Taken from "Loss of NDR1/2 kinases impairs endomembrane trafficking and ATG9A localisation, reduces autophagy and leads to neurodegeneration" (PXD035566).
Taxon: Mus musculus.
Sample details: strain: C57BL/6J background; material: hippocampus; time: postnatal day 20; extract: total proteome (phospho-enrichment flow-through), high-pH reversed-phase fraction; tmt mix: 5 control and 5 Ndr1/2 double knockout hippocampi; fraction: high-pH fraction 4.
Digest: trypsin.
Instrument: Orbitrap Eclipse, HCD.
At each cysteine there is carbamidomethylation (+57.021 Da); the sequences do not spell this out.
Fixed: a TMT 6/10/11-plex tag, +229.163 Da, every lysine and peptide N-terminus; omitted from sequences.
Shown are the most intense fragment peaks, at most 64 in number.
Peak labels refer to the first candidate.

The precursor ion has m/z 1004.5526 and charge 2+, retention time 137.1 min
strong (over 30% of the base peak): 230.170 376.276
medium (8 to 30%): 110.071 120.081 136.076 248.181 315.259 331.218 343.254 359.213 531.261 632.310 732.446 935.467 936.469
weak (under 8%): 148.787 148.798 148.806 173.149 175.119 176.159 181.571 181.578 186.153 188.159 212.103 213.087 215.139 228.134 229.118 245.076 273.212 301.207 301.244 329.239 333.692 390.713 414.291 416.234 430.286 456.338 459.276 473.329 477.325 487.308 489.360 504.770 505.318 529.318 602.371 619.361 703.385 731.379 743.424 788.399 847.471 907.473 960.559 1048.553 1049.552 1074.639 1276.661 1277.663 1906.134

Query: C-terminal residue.
Lysine (K)

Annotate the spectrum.
376.276 [y1], 505.318 [y2], 619.361 [y3], 732.446 [y4], 847.471 [y5], 960.559 [y6], 359.213 [b1], 416.234 [b2], 531.261 [b3], 632.310 [b4], 731.379 [b5], 788.399 [b6], 935.467 [b7], 1048.553 [b8], 1276.661 [b10], 487.308 [y2-H2O], 331.218 [a1], 703.385 [a5], 907.473 [a7], 120.081 [imm(F)], 230.170 [intact tag], 1049.552 [b8 isotope]

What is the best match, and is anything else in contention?
1. EGDTVGFLLDLNEK (prob. 99%)

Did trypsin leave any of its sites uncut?
Zero missed sites.

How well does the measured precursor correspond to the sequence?
The error is -1.2 ppm, given a calculated m/z of 1004.5538.

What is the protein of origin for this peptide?
RING finger and SPRY domain-containing protein 1 (Rspry1, Q8BVR6), residues 424 to 437.

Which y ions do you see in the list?
y1, y2, y3, y4, y5 and y6.